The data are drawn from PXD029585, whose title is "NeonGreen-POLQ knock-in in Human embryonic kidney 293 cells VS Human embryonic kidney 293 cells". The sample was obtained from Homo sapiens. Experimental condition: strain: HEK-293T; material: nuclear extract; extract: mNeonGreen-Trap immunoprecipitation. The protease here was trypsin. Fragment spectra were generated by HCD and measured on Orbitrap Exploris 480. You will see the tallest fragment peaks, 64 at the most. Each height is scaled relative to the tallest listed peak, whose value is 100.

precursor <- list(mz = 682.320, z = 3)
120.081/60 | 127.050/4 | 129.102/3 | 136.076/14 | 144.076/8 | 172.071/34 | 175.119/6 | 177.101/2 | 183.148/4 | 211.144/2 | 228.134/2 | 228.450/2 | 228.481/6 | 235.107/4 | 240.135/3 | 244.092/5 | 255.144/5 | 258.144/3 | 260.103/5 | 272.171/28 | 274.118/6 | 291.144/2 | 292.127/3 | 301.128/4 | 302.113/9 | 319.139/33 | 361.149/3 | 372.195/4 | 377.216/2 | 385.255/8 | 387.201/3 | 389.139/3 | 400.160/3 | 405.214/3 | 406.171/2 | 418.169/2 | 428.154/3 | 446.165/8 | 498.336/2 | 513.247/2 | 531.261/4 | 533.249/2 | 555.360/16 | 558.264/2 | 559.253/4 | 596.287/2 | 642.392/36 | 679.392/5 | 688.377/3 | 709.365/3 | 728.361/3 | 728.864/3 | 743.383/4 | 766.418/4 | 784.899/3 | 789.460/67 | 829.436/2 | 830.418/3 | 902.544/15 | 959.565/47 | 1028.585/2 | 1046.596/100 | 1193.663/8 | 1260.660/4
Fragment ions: 175.12 -> y1 +R, 533.25 -> y4 +NPM[Oxidation], 743.38 -> y6 +PL, 372.20 -> y6 2+, 830.42 -> y7 +S, 766.42 -> y7-CH4SO, 120.08 -> imm(F), 136.08 -> imm(Y)
Likeliest peptide: ATENDIYNFFSPLNPM[Oxidation]R
ID confidence: 70%
Also possible: ATENDIYNFFSPLNM[Oxidation]PR (confidence 20%)
These differ by one swap of neighbours.
Likely interfering peptide: NGFSGLFSGLIPR (2+), giving 172.07 -> b2, 272.17 -> y2, 319.14 -> b3, 385.26 -> y3, 406.17 -> b4, 498.34 -> y4, 555.36 -> y5, 642.39 -> y6, 789.46 -> y7, 902.54 -> y8, 959.57 -> y9, 1046.60 -> y10, 1193.66 -> y11